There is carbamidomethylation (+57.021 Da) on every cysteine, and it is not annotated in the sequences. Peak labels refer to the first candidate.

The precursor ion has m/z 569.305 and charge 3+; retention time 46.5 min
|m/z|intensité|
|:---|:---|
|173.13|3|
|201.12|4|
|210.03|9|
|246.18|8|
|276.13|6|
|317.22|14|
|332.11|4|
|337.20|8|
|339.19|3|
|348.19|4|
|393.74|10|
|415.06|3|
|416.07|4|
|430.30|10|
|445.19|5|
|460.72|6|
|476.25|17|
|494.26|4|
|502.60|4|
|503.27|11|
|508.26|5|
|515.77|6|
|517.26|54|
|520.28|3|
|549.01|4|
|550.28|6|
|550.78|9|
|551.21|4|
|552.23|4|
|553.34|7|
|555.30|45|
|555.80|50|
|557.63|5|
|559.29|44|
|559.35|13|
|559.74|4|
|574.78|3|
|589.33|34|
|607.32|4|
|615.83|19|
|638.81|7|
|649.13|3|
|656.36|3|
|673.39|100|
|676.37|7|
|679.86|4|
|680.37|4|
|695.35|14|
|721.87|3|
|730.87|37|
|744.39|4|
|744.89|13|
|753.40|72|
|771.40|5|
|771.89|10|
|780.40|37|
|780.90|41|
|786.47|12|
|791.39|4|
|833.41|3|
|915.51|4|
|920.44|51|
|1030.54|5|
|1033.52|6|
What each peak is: y2 246.18, y3 317.22, y4 430.30, y5 559.35, y6 673.39, y6^2+ 337.20, y7 786.47, y7^2+ 393.74, y8 915.51, y9 1030.54, y9^2+ 515.77, y10^2+ 559.29, y11^2+ 615.83, y12^2+ 679.86, y13^2+ 753.40, y13^3+ 502.60, b2 201.12, b3 348.19, b4 476.25, b5 589.33, b6 676.37, b7 791.39, b8 920.44, b9 1033.52, y6-NH3 656.36, y10-H2O^2+ 550.28, y10-NH3^2+ 550.78, y11-NH3^2+ 607.32, y13-H2O^2+ 744.39, y13-NH3^2+ 744.89, a2 173.13, int FQ 276.13, int SDE 332.11, int ISDE 445.19, y12^2+ M+1 680.37
Top hit: SIFQISDEINELAVK (prob. 99%)
Elemental formula: C76H124N18O26
Monoisotopic mass: 1704.8934 Da
Cleavages seen: 12 of 14
Species: Staphylococcus aureus
Stretches of unproven order: S1-I2, V14-K15

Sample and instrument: The sample was obtained from Staphylococcus aureus. Sample conditions: strain: USA300 JE2; material: cells; medium: tryptic soy agar with 100 mM MgCl2; time: 24 h growth; extract: streptavidin enrichment of probe-labelled proteins. Protein digestion was performed with trypsin. Precursors were fragmented using CID; instrument: LTQ Orbitrap.